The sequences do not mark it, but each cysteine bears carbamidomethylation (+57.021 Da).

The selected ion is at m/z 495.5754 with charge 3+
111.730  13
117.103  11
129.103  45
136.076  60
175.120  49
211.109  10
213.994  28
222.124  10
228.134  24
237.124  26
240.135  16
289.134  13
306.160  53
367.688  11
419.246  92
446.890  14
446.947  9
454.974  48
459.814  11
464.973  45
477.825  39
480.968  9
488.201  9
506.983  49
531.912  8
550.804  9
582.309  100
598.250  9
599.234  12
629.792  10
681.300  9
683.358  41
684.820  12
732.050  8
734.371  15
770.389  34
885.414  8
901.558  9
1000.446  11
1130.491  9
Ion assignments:
* 582.309 = y4
* 419.246 = y3
* 136.076 = Imm-Y
* 306.160 = y2
* 175.120 = y1
* 683.358 = y5
* 770.389 = y6
* 228.134 = b2
* 289.134 = y2-NH3
* 1000.446 = y8
* 211.109 = b2-NH3
* 488.201 = internal KEDN[Deamidated]
* 885.414 = y7
Putative peptide: VQKEDN[Deamidated]STYIMR (99%)
Calculated mass: 1483.6977 Da
Mass error: +4.5 ppm
Intensity explained: 51%
Taxon: Homo sapiens
Neutral mass: 1483.704 Da
Order taken from the database: V1-Q2, K3-E4

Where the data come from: Species sampled: Homo sapiens. Protein digestion was performed with trypsin. The experiment used HCD for fragmentation.